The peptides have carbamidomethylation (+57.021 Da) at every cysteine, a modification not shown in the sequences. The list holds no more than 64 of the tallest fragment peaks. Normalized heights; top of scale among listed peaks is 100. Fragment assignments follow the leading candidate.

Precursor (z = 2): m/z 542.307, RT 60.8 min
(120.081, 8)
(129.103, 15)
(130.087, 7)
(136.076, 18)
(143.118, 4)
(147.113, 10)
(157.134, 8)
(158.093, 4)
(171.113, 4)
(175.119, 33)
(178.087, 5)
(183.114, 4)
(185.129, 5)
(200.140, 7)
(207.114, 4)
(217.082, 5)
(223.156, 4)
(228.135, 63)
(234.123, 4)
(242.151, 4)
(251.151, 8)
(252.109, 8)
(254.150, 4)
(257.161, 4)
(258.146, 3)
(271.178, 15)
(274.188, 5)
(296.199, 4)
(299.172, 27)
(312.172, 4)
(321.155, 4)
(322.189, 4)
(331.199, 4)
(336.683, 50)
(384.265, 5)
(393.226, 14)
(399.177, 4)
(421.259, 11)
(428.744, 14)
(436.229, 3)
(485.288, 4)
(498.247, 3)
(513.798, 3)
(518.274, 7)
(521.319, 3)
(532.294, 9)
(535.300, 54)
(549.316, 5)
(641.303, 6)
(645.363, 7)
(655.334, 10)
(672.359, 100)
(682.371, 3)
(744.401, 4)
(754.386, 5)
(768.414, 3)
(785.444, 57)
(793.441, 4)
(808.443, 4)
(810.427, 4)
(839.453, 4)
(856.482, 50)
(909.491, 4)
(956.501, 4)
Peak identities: y1 = 175.119, y2 = 274.188, y3 = 421.259, y4 = 535.300, y5 = 672.359, y5++ = 336.683, y6 = 785.444, y6++ = 393.226, y7 = 856.482, y7++ = 428.744, y8++ = 485.288, y9++ = 513.798, b3 = 228.135, b4 = 299.172, b6 = 549.316, b8 = 810.427, b9 = 909.491, y1-NH3 = 158.093, y2-NH3 = 257.161, y4-NH3 = 518.274, y5-NH3 = 655.334, y6-NH3 = 768.414, y7-NH3 = 839.453, a3 = 200.140, a4 = 271.178, a6 = 521.319, int GL-CO = 143.118, int LA-CO = 157.134, int GL = 171.113, int LA = 185.129, int LH-CO = 223.156, int GLA = 242.151, int LH = 251.151, int HN = 252.109, int ALH = 322.189, int HNF = 399.177, int ALHN = 436.229, int HNFV = 498.247, immonium F = 120.081
Potential peptides: {"GGLALHNFVR": "almost certain"}
Modifications: none; Explained intensity: 81%; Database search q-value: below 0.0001; From protein: 10-formyltetrahydrofolate dehydrogenase (A0A8R2M4A7); Residues: 231-240; Species: Bombyx mori

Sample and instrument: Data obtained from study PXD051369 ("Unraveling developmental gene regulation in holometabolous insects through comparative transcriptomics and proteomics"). Sample origin: Bombyx mori. Conditions of this sample: material: whole animal; time: pupa, day 3 post-pupation; stage: pupa. The protease here was trypsin. Mass spectrometer: Orbitrap Exploris 480. Fragmentation method: HCD.